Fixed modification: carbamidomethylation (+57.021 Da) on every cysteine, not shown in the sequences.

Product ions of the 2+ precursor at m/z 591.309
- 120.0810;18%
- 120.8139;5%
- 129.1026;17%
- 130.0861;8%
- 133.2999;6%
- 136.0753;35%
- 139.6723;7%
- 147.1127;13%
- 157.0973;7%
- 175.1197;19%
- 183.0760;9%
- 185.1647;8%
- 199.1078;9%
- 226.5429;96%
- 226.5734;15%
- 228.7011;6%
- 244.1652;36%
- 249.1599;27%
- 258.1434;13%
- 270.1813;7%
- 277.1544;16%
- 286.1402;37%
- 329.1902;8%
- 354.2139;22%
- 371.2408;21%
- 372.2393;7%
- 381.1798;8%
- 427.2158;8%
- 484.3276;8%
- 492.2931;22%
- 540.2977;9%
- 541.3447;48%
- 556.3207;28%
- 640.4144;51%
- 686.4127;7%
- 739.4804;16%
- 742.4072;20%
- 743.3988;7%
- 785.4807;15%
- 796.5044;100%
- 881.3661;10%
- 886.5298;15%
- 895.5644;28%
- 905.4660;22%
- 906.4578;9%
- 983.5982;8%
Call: LYYWGGIPGR
Confidence in the match: confident
Competing matches: none found
Mods: none | Monoisotopic mass: 1180.6029 Da | Matched intensity: 19% | Bonds covered: 5 of 9 | From protein: Glutathione transferase (DAEQUDRAFT_726011, A0A165QWP8) | Residues the ladder does not order: L1-Y2, G5-I7, P8-G9
Peak identities:
- 136.08: imm(Y)
- 175.12: y1
- 249.16: a2
- 277.15: b2
- 329.19: y3
- 556.32: y6
- 742.41: y7
- 905.47: y8
Likely co-fragmented peptide: GDIVGVVGIPVR (2+, m/z 590.86): b3 286.14, y3 371.24, y4 484.33, y5 541.34, y6 640.41, y7 739.48, y8 796.50

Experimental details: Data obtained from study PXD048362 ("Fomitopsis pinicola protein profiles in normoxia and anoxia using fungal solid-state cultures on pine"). Species: Fomitopsis pinicola. Enzyme: trypsin. Spectrometer: Orbitrap Exploris 480.